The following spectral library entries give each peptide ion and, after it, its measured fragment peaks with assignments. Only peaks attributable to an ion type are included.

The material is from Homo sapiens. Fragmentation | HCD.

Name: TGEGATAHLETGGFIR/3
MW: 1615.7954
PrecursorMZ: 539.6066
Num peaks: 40
102.0555 434 imm. E
110.0719 999 imm. H
115.0508 84 int(GG)
120.0812 390 imm. F
131.0819 519 a(2)
141.0662 162 b(2)-H2O
159.0769 959 b(2)
175.1190 296 y(1)
187.0714 286 int(GE)
209.1050 169 int(AH)
212.1030 119 int(GAT-H2O)
223.1551 100 int(HL-CO)
230.1134 107 int(GAT)
244.0934 112 int(GEG)
251.1514 169 int(HL)
261.1579 76 int(FI)
270.1103 76 b(3)-H2O
271.1762 47 y(2)-NH3
288.1193 109 b(3)
310.1494 127 int(TAH)
492.2924 80 y(4)
506.2696 46 y(9)-H2O(2+)
515.2787 522 y(9)(2+)
549.3191 214 y(5)
550.7949 118 y(10)(2+)
601.3184 155 y(11)(2+)
636.8334 79 y(12)(2+)
650.3621 437 y(6)
656.3414 85 y(13)-H2O(2+)
665.3499 340 y(13)(2+)
720.8668 154 y(14)-H2O(2+)
729.8676 83 y(14)(2+)
730.3708 87 y(14)(2+)+i
758.3825 170 y(15)(2+)
761.3985 90 y(7)-H2O
779.4044 772 y(7)
892.4909 916 y(8)
1029.5488 434 y(9)
1100.5898 164 y(10)
1201.6356 48 y(11)
Assignment confidence: 99%